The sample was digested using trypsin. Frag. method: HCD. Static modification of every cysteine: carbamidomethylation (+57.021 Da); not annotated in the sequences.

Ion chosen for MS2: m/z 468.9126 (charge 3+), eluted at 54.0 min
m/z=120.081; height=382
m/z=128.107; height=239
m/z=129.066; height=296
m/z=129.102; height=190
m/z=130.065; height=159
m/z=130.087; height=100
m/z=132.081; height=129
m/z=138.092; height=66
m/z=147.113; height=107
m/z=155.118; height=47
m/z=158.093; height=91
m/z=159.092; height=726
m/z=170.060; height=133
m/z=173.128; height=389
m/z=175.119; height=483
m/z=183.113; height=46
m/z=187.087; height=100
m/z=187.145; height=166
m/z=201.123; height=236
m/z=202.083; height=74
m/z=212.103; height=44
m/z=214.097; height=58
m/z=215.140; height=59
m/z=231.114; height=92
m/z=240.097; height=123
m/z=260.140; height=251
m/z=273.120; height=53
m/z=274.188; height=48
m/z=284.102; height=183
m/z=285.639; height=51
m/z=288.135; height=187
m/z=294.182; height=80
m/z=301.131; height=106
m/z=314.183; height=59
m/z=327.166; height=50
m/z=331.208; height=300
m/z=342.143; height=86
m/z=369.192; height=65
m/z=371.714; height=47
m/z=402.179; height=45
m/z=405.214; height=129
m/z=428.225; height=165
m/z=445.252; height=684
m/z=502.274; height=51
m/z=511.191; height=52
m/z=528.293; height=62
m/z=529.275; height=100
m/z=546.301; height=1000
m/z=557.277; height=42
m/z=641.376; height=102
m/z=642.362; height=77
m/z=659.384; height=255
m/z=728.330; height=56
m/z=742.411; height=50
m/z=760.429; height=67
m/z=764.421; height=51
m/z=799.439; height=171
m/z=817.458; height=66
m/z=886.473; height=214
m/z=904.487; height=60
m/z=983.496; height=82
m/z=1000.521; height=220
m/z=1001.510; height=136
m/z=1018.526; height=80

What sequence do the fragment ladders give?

The precursor's neutral mass is 1403.716 Da, given m/z 468.9126 and charge 3+.

The y series is read from the C-terminus and starts from water plus a proton (19.018):
y1 175.119: +156.101 = R
y2 274.188: +99.069 = V
y3 331.208: +57.020 = G
y4 445.252: +114.044 = N
y5 546.301: +101.049 = T
y6 659.384: +113.083 = L/I
y7 760.429: +101.045 = T
y8 817.458: +57.029 = G
y9 904.487: +87.029 = S
y10 1018.526: +114.039 = N
Subtract the last y ion from the whole peptide (MH+): 386.20 = a stretch that the mass alone does not identify

From these steps alone: [386.20]NSGTLTNGVR. L = Leu or Ile.

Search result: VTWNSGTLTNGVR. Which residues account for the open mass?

VTW weighs 386.195, for the gap of 386.20.
Whole peptide: calculated 1403.716 Da, measured 1403.716.

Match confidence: firm, 99%
Peak annotations:
m/z 175.12: y1
m/z 274.19: y2
m/z 331.21: y3
m/z 445.25: y4
m/z 546.30: y5
m/z 659.38: y6
m/z 760.43: y7
m/z 817.46: y8
m/z 904.49: y9
m/z 1018.53: y10
m/z 201.12: b2
m/z 158.09: y1-NH3
m/z 314.18: y3-NH3
m/z 428.23: y4-NH3
m/z 528.29: y5-H2O
m/z 529.28: y5-NH3
m/z 641.38: y6-H2O
m/z 642.36: y6-NH3
m/z 371.71: y7-H2O 2+
m/z 799.44: y8-H2O
m/z 886.47: y9-H2O
m/z 1000.52: y10-H2O
m/z 1001.51: y10-NH3
m/z 183.11: b2-H2O
m/z 369.19: b3-H2O
m/z 728.33: b7-H2O
m/z 173.13: a2
m/z 187.15: TL-CO internal
m/z 202.08: NS internal
m/z 215.14: TL internal
m/z 260.14: TW-CO internal
m/z 273.12: TNG internal
m/z 288.14: TW internal
m/z 301.13: WN internal
m/z 402.18: TWN internal
m/z 159.09: immonium W